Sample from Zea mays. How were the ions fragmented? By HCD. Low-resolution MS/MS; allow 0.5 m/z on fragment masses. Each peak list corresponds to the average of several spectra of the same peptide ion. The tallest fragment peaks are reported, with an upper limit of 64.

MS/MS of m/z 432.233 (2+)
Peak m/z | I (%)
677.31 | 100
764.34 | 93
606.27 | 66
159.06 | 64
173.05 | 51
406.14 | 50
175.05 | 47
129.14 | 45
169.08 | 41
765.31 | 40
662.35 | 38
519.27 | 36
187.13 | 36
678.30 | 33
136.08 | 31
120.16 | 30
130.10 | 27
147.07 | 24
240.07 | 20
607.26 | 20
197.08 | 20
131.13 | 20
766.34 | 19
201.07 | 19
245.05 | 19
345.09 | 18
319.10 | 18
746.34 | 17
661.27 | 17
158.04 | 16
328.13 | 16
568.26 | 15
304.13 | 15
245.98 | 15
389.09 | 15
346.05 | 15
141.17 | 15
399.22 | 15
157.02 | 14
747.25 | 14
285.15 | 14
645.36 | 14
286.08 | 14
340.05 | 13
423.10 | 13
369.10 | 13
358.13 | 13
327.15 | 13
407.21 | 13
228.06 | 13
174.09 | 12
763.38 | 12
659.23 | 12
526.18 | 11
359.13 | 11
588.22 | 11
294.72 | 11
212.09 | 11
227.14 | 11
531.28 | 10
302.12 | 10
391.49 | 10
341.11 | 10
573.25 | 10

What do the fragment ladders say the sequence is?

Precursor m/z 432.233, charge 2+, neutral mass 862.451 Da.

y ladder, read from the C-terminal end, beginning with water plus a proton (19.018):
y1 175.05: +156.03 = R
y3 319.10: +144.05 = a gap that fits G + S (order open)
y4 406.14: +87.04 = S
y5 519.27: +113.13 = L/I
y6 606.27: +87.00 = S
y7 677.31: +71.04 = A
y8 764.34: +87.03 = S
Last y -> MH+ (whole peptide): 99.12 = V

b series | from N-terminus | start H+ (1.007):
b(n) 187.13: +186.12 = a gap that fits W, or A + D, or E + G, or S + V (order open)
b(n) 345.09: +157.96 = a gap that fits A + S, or G + T (order open)

So far the sequence reads VSASLS[144.05]R, with masses in place of the unread parts. Mass does not tell L from I, so L stands for either.

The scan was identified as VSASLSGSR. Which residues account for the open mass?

GS accounts for the 144.05 gap (calc. 144.053).
Whole peptide: calculated 862.451 Da, measured 862.451.

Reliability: 0.99
Peak annotations: y7 at 677.31 | y8 at 764.34 | y6 at 606.27 | a2 at 159.06 | y4 at 406.14 | y1 at 175.05 | b2-H2O at 169.08 | y8 isotope at 765.31 | y5 at 519.27 | b2 at 187.13 | y7 isotope at 678.30 | b3-H2O at 240.07 | y6 isotope at 607.26 | y2-NH3 at 245.05 | b4 at 345.09 | y3 at 319.10 | y8-H2O at 746.34 | y1-NH3 at 158.04 | y4-NH3 at 389.09 | y1-H2O at 157.02 | precursor-H2O²⁺ at 423.10 | b4-H2O at 327.15 | y4 isotope at 407.21 | y6-H2O at 588.22 | y3-NH3 at 302.12